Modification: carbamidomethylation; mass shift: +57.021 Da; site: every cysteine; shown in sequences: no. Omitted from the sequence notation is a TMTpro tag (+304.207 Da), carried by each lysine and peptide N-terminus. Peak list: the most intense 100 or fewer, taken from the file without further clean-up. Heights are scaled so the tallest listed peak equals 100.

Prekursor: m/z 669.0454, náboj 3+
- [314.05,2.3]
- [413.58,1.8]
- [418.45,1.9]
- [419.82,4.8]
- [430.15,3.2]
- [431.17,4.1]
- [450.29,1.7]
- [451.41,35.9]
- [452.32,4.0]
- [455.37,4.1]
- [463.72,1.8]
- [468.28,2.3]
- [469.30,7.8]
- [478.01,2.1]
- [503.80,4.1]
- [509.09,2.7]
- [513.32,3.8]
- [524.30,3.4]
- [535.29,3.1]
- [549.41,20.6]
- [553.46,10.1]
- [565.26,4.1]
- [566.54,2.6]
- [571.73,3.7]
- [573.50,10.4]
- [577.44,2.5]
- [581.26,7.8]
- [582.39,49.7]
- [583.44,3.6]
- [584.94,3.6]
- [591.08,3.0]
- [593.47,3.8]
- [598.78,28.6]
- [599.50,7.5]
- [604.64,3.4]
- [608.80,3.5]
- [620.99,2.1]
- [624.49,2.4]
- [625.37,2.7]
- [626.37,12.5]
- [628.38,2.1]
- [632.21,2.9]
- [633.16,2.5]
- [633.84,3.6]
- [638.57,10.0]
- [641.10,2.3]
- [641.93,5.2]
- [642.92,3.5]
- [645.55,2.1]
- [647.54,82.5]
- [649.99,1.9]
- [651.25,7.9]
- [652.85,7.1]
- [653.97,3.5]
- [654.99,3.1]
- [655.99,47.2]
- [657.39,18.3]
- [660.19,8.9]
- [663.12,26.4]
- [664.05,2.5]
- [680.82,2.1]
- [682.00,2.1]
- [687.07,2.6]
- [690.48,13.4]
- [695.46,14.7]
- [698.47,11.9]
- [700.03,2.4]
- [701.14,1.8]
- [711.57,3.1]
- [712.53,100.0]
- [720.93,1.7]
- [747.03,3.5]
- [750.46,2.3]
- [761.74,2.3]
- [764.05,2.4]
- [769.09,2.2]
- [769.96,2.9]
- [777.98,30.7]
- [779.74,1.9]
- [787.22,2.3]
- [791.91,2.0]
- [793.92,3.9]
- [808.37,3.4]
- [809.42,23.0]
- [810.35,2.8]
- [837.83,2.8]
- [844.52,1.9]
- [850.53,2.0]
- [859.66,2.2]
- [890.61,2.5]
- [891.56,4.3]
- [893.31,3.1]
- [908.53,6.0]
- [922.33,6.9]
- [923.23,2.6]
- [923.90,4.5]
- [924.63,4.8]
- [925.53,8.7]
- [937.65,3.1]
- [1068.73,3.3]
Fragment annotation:
* 451.41 = y1
* 452.32 = y1 M+1
* 513.32 = b2
* 549.41 = b7(2+)
* 582.39 = y2
* 583.44 = y2 M+1
* 598.78 = b8(2+)
* 626.37 = b3
* 655.99 = b9(2+)
* 663.12 = parent-H2O(3+)
* 690.48 = y9(2+)
* 695.46 = y3
* 712.53 = b10(2+)
* 777.98 = b11(2+)
* 809.42 = y4
* 810.35 = y4 M+1
* 908.53 = y5
* 937.65 = b6
Best hit: AHLPDVCVNLMK, almost certain
PTMs: only the fixed ones
Molecular formula: C76[13C]14H151N19[15N]4O23S2
Error: -0.1 ppm
Organism: Homo sapiens
Precursor neutral mass: 2004.114 Da
Order not fixed by the main ion series: A1-H2, P4-V6

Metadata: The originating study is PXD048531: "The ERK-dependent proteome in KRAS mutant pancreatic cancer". The sample material stems from Homo sapiens. The enzyme used for digestion was trypsin. Instrument used: Orbitrap Fusion Lumos. Fragmentation used: CID. MS2 resolution: low (0.5 m/z tolerance).